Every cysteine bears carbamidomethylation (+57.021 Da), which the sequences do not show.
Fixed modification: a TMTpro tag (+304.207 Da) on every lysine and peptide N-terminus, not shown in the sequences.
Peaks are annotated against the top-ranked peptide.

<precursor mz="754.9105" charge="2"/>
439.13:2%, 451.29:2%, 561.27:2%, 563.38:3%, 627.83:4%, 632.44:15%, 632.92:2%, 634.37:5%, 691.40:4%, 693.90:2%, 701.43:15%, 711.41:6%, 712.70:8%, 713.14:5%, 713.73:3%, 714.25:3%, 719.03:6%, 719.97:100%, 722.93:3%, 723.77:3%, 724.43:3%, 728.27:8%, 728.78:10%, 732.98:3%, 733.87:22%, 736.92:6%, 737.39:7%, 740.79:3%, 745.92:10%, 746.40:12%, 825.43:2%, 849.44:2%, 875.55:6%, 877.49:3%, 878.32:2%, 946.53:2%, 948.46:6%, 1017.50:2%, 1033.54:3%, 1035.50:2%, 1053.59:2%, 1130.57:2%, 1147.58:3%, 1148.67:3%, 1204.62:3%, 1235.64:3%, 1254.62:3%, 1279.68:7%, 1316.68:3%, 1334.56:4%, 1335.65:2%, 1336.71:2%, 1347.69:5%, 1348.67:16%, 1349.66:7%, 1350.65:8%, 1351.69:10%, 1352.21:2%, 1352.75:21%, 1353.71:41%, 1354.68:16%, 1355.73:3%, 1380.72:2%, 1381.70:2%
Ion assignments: y6 632.44, y8 875.55, y9 946.53, y10 1033.54, y11 1147.58, b3 563.38, b4 634.37, b5 691.40, b6 877.49, b7 948.46, b8 1035.50, b10 1235.64, b8-H2O 1017.50, b11-H2O 1316.68, parent-H2O++ 745.92, b6 iso1 878.32
Peptide: GNSAGWASLSVR
Reliability: highly likely, 90%
Molecular formula: C59[13C]7H106N18[15N]2O20; Calculated mass: 1507.8068 Da; Protein match: Probable allantoicase (alc, A0A291QJ86); Location: 289-300; Taxon: Streptomyces formicae; Neutral mass: 1507.806 Da

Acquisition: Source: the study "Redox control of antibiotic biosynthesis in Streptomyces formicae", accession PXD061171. organism=Streptomyces formicae. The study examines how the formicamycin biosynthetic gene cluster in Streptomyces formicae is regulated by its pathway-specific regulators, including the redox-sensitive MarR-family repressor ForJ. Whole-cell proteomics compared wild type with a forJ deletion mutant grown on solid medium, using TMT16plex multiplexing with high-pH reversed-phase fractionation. Recorded for this sample: material: whole-cell biomass; medium: SFM agar; time: 5 days growth. The proteins had been digested by trypsin. Recorded with CID fragmentation (instrument: Orbitrap Eclipse). Expect fragment mass errors of up to 0.5 m/z.